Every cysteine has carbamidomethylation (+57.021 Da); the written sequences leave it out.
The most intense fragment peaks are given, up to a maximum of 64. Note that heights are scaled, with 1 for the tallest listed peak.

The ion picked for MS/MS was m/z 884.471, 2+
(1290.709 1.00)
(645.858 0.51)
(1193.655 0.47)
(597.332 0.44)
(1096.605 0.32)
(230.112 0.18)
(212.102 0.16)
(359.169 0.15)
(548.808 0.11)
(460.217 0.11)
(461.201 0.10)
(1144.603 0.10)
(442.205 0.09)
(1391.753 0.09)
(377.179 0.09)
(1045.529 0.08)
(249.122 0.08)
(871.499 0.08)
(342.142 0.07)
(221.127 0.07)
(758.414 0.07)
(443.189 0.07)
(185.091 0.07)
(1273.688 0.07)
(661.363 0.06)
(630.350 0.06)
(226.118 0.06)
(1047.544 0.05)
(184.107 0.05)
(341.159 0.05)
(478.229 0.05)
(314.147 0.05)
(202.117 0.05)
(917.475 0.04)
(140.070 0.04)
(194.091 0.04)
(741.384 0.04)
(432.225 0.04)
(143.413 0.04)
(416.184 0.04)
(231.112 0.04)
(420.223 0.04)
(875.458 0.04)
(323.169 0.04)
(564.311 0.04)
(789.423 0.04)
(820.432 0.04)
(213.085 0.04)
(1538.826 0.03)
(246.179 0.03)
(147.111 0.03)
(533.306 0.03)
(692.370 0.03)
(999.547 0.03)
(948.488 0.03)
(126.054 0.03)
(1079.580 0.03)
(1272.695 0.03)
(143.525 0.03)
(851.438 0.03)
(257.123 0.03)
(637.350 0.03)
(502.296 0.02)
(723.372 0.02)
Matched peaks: y1 +K (147.11) | y2 +V (246.18) | y4 +QQ (502.30) | y5 +Q (630.35) | y6 +Q (758.41) | y7 +L (871.50) | y8 +Q (999.55) | y9 +P (1096.61) | y9²⁺ (548.81) | y10 +P (1193.66) | y10²⁺ (597.33) | y11 +P (1290.71) | y11²⁺ (645.86) | y12 +T (1391.75) | y13 +F (1538.83) | y14²⁺ +T (820.43) | b2 +QT (230.11) | b3 +F (377.18) | b4 +T (478.23) | y6-NH3 (741.38) | y9-NH3 (1079.58) | y11-NH3 (1273.69) | y11-NH3²⁺ (637.35) | b2-H2O (212.10) | b2-NH3 (213.09) | b3-H2O (359.17) | b4-H2O (460.22) | b4-NH3 (461.20) | a2 (202.12) | p-H2O²⁺ (875.46) | int TF-CO (221.13) | int PQ (226.12) | int TF-H2O (231.11) | int TF (249.12) | int QQ (257.12) | int PPQ (323.17) | int PPPQ (420.22) | int PPPQL (533.31) | int PPQLQ (564.31) | int PPPQLQ (661.36) | int PPQLQQ (692.37) | int PQLQQQ (723.37)
Sequence: QTFTPPPQLQQQQVK
Confidence: firm, 99%
Other candidates: none
Modifications: none; Elemental formula: C79H126N22O24; Cleavages seen: 13 of 14; Order taken from the database: none

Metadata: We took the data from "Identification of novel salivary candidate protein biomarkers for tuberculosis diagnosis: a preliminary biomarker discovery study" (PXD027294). Sample origin: Homo sapiens. Proteins were digested with trypsin. The fragmentation method was HCD, and the measurements were made on Q Exactive.